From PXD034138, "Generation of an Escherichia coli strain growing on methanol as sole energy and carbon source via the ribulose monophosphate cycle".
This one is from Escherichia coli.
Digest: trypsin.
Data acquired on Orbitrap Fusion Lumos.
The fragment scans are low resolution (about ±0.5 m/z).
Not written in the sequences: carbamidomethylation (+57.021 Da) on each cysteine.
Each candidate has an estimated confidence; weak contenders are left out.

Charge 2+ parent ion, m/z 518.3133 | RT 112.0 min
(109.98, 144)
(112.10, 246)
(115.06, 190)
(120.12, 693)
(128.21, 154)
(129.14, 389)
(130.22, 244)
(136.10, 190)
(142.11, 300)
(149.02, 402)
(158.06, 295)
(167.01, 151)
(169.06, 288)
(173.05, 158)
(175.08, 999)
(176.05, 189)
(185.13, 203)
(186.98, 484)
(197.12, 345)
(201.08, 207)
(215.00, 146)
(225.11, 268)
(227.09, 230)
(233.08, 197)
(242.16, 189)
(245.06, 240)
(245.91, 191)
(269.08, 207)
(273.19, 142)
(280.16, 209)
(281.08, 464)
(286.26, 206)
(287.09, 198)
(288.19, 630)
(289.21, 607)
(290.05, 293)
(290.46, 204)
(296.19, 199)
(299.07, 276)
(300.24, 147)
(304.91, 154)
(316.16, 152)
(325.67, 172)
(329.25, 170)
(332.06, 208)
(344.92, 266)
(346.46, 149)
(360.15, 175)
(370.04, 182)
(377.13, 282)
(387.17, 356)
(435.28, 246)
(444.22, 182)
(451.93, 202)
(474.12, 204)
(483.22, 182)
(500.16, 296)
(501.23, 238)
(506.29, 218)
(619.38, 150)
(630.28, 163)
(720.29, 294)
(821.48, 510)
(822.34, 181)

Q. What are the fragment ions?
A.
- 175.08: y1 +R
- 435.28: y3 +IF
- 506.29: y4 +A
- 619.38: y5 +L
- 720.29: y6 +T
- 821.48: y7 +T
- 215.00: b2 +LT
- 316.16: b3 +T
- 158.06: y1-17
- 197.12: b2-18
- 186.98: a2
- 288.19: a3
- 120.12: imm F
- 822.34: y7 isotope

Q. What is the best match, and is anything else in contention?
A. LTTTLAIFR [very high]

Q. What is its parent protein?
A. Hydroxamate siderophore receptor FhuE (fhuE, P16869), residues 550 to 558.

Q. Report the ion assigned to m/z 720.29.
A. The peak at m/z 720.29 is the ion y6, which here means the last 6 residues (TLAIFR), charge 1+.

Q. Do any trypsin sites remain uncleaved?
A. No, none.